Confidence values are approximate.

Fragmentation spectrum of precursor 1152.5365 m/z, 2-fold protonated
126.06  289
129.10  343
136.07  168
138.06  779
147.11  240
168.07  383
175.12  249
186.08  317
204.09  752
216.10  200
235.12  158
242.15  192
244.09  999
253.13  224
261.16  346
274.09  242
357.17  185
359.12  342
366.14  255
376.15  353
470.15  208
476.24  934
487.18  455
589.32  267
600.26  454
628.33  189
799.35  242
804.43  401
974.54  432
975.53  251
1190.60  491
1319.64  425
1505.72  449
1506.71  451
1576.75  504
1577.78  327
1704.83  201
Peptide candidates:
1. DQDQLQAWESEGLSQISQNK	almost certain, 99%
Chemical formula: C96H150N28O38
Calculated monoisotopic mass: 2303.0666 Da
Explained intensity: 59%
Bonds covered: 14 of 19
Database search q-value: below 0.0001
From protein: UDP-N-acetylglucosamine pyrophosphorylase 1 (Uap1, D3ZF39)
Organism: Rattus norvegicus
Neutral mass: 2303.058 Da
Stretches of unproven order: D1-Q2, S10-E11, G12-L13, S14-Q15, S17-Q18
Interpreted peaks:
m/z 147.11: y1
m/z 261.16: y2
m/z 476.24: y4
m/z 589.32: y5
m/z 804.43: y7
m/z 974.54: y9
m/z 1190.60: y11
m/z 1319.64: y12
m/z 1505.72: y13
m/z 1576.75: y14
m/z 1704.83: y15
m/z 244.09: b2
m/z 359.12: b3
m/z 487.18: b4
m/z 600.26: b5
m/z 799.35: b7
m/z 129.10: y1-H2O
m/z 470.15: b4-NH3
m/z 216.10: a2
m/z 242.15: QL internal

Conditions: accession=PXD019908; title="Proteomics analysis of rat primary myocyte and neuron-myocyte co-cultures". Source species: Rattus norvegicus. Digestion: trypsin. Source instrument: Q Exactive.